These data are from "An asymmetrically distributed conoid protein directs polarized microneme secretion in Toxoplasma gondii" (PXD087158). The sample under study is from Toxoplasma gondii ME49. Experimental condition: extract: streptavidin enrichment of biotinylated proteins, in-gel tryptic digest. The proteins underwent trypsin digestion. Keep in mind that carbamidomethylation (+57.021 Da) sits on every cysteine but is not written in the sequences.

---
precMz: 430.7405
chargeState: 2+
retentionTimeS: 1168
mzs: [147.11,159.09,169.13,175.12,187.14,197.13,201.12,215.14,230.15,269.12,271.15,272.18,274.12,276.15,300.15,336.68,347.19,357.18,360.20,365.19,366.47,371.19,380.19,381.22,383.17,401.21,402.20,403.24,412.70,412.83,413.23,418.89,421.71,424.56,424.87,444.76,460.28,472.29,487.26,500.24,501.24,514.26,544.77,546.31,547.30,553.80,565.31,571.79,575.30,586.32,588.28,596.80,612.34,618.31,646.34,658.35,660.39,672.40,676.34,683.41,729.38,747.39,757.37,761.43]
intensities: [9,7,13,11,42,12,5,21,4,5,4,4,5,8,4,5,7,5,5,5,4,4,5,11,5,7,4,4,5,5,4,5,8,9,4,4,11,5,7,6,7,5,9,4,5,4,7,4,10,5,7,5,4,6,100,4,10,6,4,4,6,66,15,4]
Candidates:
* LTADLAEK (confidence 0.99)
PTMs: none; Molecular formula: C37H65N9O14; Calculated monoisotopic mass: 859.4651 Da; Precursor mass error: +1.6 ppm; Explained intensity: 52%; Bonds covered: 7 of 7; Protein: TCP-1 chaperonin, putative (TGME49_318410, A0A125YLR8); Taxon: Toxoplasma gondii; Precursor neutral mass: 859.466 Da
Assigned peaks: 147.11 (y1), 187.14 (a2), 197.13 (b2-H2O), 215.14 (b2), 276.15 (y2), 300.15 (internal ADL), 347.19 (y3), 365.19 (y7-H2O²⁺), 371.19 (internal ADLA), 401.21 (b4), 460.28 (y4), 575.30 (y5), 646.34 (y6), 729.38 (y7-H2O), 747.39 (y7)